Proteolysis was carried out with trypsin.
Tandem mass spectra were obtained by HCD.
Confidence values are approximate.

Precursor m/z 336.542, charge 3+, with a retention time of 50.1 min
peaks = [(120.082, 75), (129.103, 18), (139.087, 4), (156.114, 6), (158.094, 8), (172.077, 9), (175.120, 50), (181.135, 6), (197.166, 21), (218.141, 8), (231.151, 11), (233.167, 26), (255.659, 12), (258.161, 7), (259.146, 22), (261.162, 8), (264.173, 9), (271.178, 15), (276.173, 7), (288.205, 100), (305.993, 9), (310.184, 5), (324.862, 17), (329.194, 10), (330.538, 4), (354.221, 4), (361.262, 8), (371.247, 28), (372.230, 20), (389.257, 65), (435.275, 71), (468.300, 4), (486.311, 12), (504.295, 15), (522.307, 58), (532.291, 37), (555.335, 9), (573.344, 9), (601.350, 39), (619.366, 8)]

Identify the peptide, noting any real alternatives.
KFLPSFLR
Estimated probability: 99%

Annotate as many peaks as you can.
175.120 = y(1) | 288.205 = y(2) | 435.275 = y(3) | 218.141 = y(3)++ | 522.307 = y(4) | 619.366 = y(5) | 310.184 = y(5)++ | 276.173 = b(2) | 389.257 = b(3) | 486.311 = b(4) | 573.344 = b(5) | 158.094 = y(1)-NH3 | 271.178 = y(2)-NH3 | 504.295 = y(4)-H2O | 601.350 = y(5)-H2O | 258.161 = b(2)-H2O | 259.146 = b(2)-NH3 | 371.247 = b(3)-H2O | 372.230 = b(3)-NH3 | 468.300 = b(4)-H2O | 555.335 = b(5)-H2O | 361.262 = a(3) | 330.538 = precursor-H2O+++ | 233.167 = internal FL-CO | 261.162 = internal FL | 120.082 = imm F

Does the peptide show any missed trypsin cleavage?
1 missed, following K1.

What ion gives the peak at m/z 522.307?
The peak at m/z 522.307 is assigned to y(4), which represents the last 4 residues (SFLR), charge 1+.